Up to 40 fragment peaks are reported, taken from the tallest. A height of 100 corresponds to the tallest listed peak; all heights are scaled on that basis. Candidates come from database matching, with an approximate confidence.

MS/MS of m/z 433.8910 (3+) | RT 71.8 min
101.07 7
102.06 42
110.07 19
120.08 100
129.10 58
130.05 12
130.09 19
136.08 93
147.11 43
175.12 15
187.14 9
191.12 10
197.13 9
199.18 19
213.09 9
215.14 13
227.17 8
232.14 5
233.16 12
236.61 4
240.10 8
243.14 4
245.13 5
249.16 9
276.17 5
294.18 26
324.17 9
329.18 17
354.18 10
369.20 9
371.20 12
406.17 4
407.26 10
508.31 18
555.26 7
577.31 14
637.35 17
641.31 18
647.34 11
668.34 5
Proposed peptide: KNQYEETLFK
Confidence: 99%
PTMs: none
Elemental formula: C59H90N14O19
Monoisotopic mass: 1298.6507 Da
Error: +0.4 ppm
Bond coverage: 7 of 9
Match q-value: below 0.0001
Protein match: Transcriptional regulatory protein SIN3 (SIN3, P22579)
Position in protein: 800-809
Organism: Saccharomyces cerevisiae
Observed mass: 1298.651 Da
Order not fixed by the main ion series: K1-N2, Y4-E5
Fragment annotation:
101.07  immonium Q
102.06  immonium E
120.08  immonium F
129.10  y1-H2O
130.09  y1-NH3
136.08  immonium Y
147.11  y1
187.14  int. TL-CO
197.13  int. TL-H2O
215.14  int. TL
243.14  b2
276.17  y2-H2O
294.18  y2
354.18  b3-NH3
371.20  b3
406.17  int. NQY
407.26  y3
508.31  y4
637.35  y5

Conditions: The sample analysed here came from Saccharomyces cerevisiae. Conditions of this sample: material: whole cell lysate, affinity pulldown eluate; medium: YPD; time: mid-exponential phase. The digest was prepared with trypsin. Mass spectrometer: Q Exactive.